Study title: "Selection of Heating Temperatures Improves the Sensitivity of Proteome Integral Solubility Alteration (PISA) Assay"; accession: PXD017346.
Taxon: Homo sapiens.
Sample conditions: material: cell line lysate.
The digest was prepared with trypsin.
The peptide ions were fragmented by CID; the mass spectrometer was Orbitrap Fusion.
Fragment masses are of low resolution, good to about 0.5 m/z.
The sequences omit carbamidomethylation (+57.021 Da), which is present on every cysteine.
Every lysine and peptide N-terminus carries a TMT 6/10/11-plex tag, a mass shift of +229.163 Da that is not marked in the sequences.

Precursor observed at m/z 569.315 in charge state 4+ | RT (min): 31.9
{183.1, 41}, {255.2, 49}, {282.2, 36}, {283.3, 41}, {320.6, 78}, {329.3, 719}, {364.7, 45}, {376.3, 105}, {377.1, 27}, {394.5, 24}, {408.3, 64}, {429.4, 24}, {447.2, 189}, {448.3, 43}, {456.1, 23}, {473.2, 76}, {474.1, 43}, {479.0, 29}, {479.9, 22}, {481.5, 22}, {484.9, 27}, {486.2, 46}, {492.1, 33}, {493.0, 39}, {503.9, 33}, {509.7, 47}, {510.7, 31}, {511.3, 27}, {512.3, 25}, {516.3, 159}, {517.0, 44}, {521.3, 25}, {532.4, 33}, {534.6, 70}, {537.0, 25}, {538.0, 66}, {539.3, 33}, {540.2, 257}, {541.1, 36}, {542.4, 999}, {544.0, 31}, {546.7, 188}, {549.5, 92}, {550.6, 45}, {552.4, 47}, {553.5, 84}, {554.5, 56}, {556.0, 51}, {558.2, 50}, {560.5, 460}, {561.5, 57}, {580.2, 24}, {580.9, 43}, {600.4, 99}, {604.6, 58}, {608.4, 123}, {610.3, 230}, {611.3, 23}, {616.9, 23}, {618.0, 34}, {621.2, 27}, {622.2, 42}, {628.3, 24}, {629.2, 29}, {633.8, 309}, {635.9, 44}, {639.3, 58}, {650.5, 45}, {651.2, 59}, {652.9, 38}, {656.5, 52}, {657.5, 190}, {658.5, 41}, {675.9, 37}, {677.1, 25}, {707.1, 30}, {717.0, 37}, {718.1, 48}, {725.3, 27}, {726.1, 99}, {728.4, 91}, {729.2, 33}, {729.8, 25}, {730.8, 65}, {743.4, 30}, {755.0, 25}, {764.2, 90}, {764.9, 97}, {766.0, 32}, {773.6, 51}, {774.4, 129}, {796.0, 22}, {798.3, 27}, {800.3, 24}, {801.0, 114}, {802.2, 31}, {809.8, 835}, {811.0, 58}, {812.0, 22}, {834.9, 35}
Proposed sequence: IIS[-18.0106]NASCTTNCLAPLAK
Chance of being right: 55%
Other candidates: IISNASCTT[-18.0106]NCLAPLAK - 15%; IISNASCT[-18.0106]TNCLAPLAK - 15%
Too few site-determining ions to place the modification firmly.
Protein's organism: Homo sapiens
Assignments (best match): y4(2+) (329.3), y1 (376.3), y1 iso1 (377.1), y2 (447.2), y2 iso1 (448.3), y3-H2O (542.4), y3 (560.5), y3 iso1 (561.5), y4 (657.5), y4 iso1 (658.5), y5 (728.4), b12-H2O(2+) (764.9), b13(2+) (809.8)